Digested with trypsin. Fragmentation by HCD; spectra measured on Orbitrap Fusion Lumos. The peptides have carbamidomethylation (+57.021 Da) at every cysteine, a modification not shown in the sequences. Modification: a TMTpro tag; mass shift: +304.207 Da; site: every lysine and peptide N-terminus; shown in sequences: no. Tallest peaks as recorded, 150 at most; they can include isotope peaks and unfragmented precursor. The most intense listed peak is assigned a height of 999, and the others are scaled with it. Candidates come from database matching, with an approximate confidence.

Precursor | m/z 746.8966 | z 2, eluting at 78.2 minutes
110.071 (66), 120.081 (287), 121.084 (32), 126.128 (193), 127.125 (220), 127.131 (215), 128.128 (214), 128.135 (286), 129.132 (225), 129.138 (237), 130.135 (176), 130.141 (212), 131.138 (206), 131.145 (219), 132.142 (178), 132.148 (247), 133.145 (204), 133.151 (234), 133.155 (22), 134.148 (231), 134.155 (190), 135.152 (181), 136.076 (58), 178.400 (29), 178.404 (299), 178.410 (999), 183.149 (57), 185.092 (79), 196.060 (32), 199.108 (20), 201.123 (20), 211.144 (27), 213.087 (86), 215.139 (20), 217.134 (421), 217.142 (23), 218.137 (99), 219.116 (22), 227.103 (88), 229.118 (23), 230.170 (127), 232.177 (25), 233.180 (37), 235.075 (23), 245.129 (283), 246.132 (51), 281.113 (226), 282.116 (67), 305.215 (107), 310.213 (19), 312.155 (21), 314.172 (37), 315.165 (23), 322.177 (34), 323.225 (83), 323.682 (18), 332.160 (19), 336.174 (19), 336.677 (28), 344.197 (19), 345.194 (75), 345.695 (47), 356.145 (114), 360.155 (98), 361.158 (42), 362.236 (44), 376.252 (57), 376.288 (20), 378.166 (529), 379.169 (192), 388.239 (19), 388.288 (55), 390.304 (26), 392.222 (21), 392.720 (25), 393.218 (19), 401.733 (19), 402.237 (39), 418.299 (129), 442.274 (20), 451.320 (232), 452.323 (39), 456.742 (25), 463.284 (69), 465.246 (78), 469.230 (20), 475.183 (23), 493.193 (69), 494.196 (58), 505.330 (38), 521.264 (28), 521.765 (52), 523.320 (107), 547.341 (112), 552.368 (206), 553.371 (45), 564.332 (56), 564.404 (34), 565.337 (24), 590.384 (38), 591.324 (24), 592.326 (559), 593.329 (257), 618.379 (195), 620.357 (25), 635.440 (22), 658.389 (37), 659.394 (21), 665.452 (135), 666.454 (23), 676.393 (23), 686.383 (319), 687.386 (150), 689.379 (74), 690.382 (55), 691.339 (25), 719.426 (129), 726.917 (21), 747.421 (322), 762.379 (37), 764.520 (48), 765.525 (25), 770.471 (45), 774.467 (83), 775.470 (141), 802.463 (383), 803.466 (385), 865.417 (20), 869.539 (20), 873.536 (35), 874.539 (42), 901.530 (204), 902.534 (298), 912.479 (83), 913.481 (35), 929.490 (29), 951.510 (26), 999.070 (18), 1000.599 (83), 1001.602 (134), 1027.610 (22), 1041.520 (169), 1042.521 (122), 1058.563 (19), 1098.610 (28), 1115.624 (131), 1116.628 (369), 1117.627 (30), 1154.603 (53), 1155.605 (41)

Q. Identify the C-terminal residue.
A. Aspartate, i.e. D.

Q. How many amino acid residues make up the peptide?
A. Number of residues: 11.

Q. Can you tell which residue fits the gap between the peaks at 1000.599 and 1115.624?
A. Spacing 115.025 -> aspartate (D), residue mass 115.027.

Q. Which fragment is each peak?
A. 281.113 is y2+ +FD | 378.166 is y3+ +P | 493.193 is y4+ +D | 362.236 is b1+ +G | 463.284 is b2+ +T | 592.326 is b3+ +E | 689.379 is b4+ +P | 802.463 is b5+ +I | 901.530 is b6+ +V | 1000.599 is b7+ +V | 1115.624 is b8+ +D | 360.155 is y3-H2O+ | 475.183 is y4-H2O+ | 564.332 is a3+ | 774.467 is a5+ | 873.536 is a6+ | 310.213 is int PIV | 312.155 is int VDP | 314.172 is int VVD | 120.081 is immonium F | 305.215 is cleaved tag | 126.128 is tag reporter | 127.125 is tag reporter | 127.131 is tag reporter | 128.128 is tag reporter | 128.135 is tag reporter | 129.132 is tag reporter | 129.138 is tag reporter | 130.135 is tag reporter | 130.141 is tag reporter | 131.138 is tag reporter | 131.145 is tag reporter | 132.142 is tag reporter | 132.148 is tag reporter | 133.145 is tag reporter | 133.151 is tag reporter | 133.155 is tag reporter | 134.148 is tag reporter | 134.155 is tag reporter | 135.152 is tag reporter | 121.084 is immonium F M+1 | 282.116 is y2+ M+1 | 361.158 is y3-H2O+ M+1 | 379.169 is y3+ M+1 | 565.337 is a3+ M+1 | 593.329 is b3+ M+1 | 690.382 is b4+ M+1 | 803.466 is b5+ M+1

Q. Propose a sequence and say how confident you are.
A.
1) GTEPIVVDPFD	99%

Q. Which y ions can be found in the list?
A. y2, y3 and y4.

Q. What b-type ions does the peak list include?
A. b1, b2, b3, b4, b5, b6, b7 and b8.